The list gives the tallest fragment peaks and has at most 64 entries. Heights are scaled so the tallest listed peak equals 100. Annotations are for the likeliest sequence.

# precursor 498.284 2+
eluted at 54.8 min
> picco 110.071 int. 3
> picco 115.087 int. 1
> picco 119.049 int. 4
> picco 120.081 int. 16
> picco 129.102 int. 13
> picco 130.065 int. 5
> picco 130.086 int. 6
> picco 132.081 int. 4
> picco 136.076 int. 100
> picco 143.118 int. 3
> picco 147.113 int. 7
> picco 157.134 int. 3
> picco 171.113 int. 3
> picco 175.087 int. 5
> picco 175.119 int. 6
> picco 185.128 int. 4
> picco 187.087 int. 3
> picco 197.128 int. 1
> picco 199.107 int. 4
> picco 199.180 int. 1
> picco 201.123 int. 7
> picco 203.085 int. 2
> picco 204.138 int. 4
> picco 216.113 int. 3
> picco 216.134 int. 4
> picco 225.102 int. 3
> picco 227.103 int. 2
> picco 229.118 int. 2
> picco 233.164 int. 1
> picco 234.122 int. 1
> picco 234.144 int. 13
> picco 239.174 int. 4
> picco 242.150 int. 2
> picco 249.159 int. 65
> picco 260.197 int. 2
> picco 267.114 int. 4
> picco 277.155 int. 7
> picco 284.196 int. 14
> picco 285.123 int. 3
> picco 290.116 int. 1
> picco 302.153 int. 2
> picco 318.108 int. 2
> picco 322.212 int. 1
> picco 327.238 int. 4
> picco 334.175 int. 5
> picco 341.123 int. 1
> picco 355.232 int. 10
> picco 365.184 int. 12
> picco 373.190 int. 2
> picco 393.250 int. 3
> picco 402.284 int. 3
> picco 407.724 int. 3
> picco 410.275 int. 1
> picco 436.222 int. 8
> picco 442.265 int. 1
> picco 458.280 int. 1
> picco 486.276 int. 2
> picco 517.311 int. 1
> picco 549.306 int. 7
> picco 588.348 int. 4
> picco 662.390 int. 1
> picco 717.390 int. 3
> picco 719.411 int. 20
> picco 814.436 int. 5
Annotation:
* 147.113 = y1+ +K
* 234.144 = y2+ +S
* 365.184 = y3+ +M
* 436.222 = y4+ +A
* 549.306 = y5+ +L
* 662.390 = y6+ +L
* 719.411 = y7+ +G
* 277.155 = b2+ +YL
* 334.175 = b3+ +G
* 129.102 = y1-H2O+
* 130.086 = y1-NH3+
* 216.134 = y2-H2O+
* 249.159 = a2+
* 143.118 = internal-LG-CO
* 157.134 = internal-LA-CO
* 171.113 = internal-LG
* 185.128 = internal-LA
* 203.085 = internal-AM
* 284.196 = internal-LGL
* 290.116 = internal-AMS
* 355.232 = internal-GLLA
* 136.076 = immonium Y
Candidate sequences:
#1 YLGLLAMSK: 0.99
Modifications: none
Monoisotopic mass: 994.5521 Da
Explained intensity: 70%
Observed mass: 994.553 Da
Residues the ladder does not order: Y1-L2

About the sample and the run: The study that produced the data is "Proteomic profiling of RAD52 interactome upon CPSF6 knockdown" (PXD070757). The sample was obtained from Homo sapiens. Sample conditions: strain: HEK293T; material: cells; genotype: control shRNA; treatment: RAD52-FLAG bait; extract: anti-FLAG immunoprecipitation. The enzyme used for digestion was trypsin. Tandem mass spectra were obtained on Q Exactive by means of HCD fragmentation.